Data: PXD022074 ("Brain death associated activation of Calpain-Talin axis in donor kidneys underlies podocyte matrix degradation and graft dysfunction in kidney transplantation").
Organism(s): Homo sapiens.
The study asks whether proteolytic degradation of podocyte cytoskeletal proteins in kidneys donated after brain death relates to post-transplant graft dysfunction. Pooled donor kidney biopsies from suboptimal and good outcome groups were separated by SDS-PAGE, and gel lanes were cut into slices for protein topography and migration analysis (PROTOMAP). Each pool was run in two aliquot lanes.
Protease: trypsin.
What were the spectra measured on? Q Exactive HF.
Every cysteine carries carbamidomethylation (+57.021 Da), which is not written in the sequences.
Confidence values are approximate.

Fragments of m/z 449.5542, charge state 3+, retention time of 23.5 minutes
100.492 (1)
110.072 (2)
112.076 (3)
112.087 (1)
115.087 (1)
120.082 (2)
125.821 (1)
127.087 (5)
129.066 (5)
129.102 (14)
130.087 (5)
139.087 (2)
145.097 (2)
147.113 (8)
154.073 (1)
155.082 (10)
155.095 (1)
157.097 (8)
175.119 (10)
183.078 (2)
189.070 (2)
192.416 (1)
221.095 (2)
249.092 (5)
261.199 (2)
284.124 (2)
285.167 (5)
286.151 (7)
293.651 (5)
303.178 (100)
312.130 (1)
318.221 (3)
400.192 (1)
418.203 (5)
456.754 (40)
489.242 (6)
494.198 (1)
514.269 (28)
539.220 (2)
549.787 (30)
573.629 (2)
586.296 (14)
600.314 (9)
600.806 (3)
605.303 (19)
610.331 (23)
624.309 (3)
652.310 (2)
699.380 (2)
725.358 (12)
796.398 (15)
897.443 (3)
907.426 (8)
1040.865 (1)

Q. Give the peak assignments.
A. y1+ at 175.119, y2+ at 303.178, y3+ at 418.203, y4+ at 489.242, y5+ at 586.296, y5++ at 293.651, y6+ at 699.380, y8++ at 456.754, y9++ at 514.269, y10++ at 549.787, y11++ at 600.314, b2+ at 249.092, y2-H2O+ at 285.167, y2-NH3+ at 286.151, y3-H2O+ at 400.192, a2+ at 221.095, int. PAD at 284.124, imm(R-NH3) at 112.087

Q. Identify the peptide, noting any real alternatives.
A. M(ox)TADGRLPADQR
Probability: 0.99

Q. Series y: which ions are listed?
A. y1, y2, y3, y4, y5, y6, y8, y9, y10 and y11.

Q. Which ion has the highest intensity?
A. The peak at m/z 303.178 is assigned to y2+, which represents the last 2 residues (QR), charge 1+.